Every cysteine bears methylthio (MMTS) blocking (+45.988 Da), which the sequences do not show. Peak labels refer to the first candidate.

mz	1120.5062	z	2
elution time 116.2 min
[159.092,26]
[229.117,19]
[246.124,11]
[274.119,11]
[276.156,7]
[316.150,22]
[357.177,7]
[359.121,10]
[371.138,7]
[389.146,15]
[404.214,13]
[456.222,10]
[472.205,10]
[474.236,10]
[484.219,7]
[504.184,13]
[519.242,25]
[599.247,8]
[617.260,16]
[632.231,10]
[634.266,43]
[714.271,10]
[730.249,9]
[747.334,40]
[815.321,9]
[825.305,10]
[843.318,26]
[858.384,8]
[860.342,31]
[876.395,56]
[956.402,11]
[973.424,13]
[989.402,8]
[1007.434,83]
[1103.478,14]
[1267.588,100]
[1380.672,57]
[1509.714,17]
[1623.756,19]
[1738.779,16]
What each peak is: 276.156 -> y2 | 404.214 -> y3 | 519.242 -> y4 | 634.266 -> y5 | 876.395 -> y7 | 1007.434 -> y8 | 1267.588 -> y10 | 1380.672 -> y11 | 1509.714 -> y12 | 1623.756 -> y13 | 1738.779 -> y14 | 229.117 -> b2 | 316.150 -> b3 | 617.260 -> b5 | 860.342 -> b7 | 973.424 -> b8 | 858.384 -> y7-H2O | 484.219 -> b4-H2O | 599.247 -> b5-H2O | 714.271 -> b6-NH3 | 843.318 -> b7-NH3 | 956.402 -> b8-NH3 | 246.124 -> int. SW-CO | 274.119 -> int. SW | 357.177 -> int. NEL | 359.121 -> int. DNE | 389.146 -> int. DSW | 472.205 -> int. DNEL | 159.092 -> imm. W
Candidates:
#1 IDSWDNELFLMEIDDQEK (confidence 99%)
Chemical formula: C98H146N22O36S
Calculated mass: 2238.9991 Da
Intensity explained: 83%
Backbone bonds with an ion: 13 of 17
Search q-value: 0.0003
Stretches of unproven order: I1-D2, F9-L10, E12-I13, E17-K18

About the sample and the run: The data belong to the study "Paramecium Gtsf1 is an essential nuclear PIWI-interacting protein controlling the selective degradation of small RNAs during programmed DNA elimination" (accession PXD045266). The analysed material came from Paramecium triaurelia. Sample details: strain: 51; material: whole cells; time: about 1.5 h before onset of autogamy; extract: anti-FLAG immunoprecipitation. Protein digestion was performed with trypsin. The data come from LTQ Orbitrap Elite.